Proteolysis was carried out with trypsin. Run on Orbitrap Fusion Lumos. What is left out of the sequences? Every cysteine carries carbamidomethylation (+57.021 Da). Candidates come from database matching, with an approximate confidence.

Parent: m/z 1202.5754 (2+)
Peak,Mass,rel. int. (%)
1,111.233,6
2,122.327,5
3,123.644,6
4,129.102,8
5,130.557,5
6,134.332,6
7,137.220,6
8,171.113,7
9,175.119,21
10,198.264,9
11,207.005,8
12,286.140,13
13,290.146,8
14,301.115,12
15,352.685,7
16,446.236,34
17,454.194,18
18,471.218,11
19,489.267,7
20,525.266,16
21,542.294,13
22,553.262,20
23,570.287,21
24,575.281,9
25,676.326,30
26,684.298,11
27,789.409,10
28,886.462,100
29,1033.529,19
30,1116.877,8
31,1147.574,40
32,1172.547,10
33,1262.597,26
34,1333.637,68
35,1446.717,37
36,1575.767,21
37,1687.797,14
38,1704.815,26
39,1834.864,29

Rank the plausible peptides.
GLDANVMQEIADNFPITEGVDR
Estimated confidence: 99%

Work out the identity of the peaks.
171.113,b2+
175.119,y1+
286.140,b3+
290.146,y2+
301.115,int DAN
446.236,y4+
454.194,b5-NH3+
471.218,b5+
542.294,a6+
553.262,b6-NH3+
570.287,b6+
575.281,y5+
676.326,y6+
684.298,b7-NH3+
789.409,y7+
886.462,y8+
1033.529,y9+
1147.574,y10+
1262.597,y11+
1333.637,y12+
1446.717,y13+
1575.767,y14+
1834.864,y16+

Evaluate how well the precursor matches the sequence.
The mass error is -0.6 ppm, as the calculated m/z is 1202.5761.

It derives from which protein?
Phosphoserine phosphatase (serB, A0AAJ3RRL5), residues 253 to 274; number of other genes with the same peptide: 1.

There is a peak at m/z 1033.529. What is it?
Peak at m/z 1033.529, assigned y9+: the last 9 residues (FPITEGVDR), charge 1+.